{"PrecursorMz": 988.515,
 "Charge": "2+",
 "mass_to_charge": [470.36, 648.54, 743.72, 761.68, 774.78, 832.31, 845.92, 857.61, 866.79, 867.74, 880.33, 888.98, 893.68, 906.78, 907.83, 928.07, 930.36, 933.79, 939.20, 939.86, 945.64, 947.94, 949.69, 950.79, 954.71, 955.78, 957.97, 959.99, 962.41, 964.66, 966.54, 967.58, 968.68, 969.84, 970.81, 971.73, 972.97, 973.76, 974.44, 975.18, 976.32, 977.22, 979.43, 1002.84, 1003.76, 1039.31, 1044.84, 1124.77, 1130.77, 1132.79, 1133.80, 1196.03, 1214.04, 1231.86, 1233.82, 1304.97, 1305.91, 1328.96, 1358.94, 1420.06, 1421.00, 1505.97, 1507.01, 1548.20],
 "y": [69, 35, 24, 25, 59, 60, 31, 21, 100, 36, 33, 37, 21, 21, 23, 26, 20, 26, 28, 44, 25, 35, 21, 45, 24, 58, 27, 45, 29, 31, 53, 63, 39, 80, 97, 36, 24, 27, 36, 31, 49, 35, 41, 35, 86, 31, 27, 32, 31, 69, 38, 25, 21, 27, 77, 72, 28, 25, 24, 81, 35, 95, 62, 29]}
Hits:
* TVLDKDATEGNALTETGIK	99%
Modified residues: none | Calculated mass: 1975.0110 Da | Share of listed intensity explained: 32% | Cleavages seen: 9 of 18 | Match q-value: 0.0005 | Observed mass: 1975.015 Da
Identified fragments:
* 648.54 = y6
* 761.68 = y7
* 1003.76 = y10
* 1132.79 = y11
* 1233.82 = y12
* 1304.97 = y13
* 1420.06 = y14
* 1548.20 = y15
* 774.78 = y15++
* 832.31 = y16++
* 743.72 = b7
* 973.76 = b9
* 1328.96 = b13
* 945.64 = a9
* 979.43 = precursor-H2O++
* 1133.80 = y11 isotope
* 1305.91 = y13 isotope
* 1421.00 = y14 isotope

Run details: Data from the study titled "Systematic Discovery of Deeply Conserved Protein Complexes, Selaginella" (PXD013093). Species of origin: Selaginella moellendorffii. Sample conditions: run type: fraction series; material: green tissue; extract: native protein extract, size exclusion chromatography; fraction: SEC fraction 23. The digesting enzyme was trypsin. Spectrometer: Orbitrap Fusion Lumos. Low-resolution MS/MS; allow 0.5 m/z on fragment masses.